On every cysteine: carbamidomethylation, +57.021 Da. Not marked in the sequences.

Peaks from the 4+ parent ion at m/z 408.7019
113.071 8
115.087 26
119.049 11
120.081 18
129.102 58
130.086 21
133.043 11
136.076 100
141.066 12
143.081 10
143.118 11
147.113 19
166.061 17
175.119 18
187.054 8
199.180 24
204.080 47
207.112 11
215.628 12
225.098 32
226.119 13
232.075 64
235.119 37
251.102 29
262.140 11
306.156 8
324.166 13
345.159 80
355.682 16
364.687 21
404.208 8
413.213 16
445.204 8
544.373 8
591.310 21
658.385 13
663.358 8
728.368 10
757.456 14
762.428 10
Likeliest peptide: CALIDYAPHSNKDK
Certainty: 0.99
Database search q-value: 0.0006; Specificity: one end was not made by the enzyme
Marked peaks: y1 +K = 147.113; y2 +D = 262.140; y5 +SNK = 591.310; y6 +H = 728.368; y6++ = 364.687; y7++ +P = 413.213; b2 +CA = 232.075; b3 +L = 345.159; y1-H2O = 129.102; y1-NH3 = 130.086; y6-H2O++ = 355.682; y7-H2O++ = 404.208; a1 = 133.043; a2 = 204.080; internal-HS = 225.098; internal-PH = 235.119; internal-APH = 306.156; internal-SNKD = 445.204; immonium Y = 136.076

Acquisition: Digestion protease: trypsin. Fragmentation mode: HCD.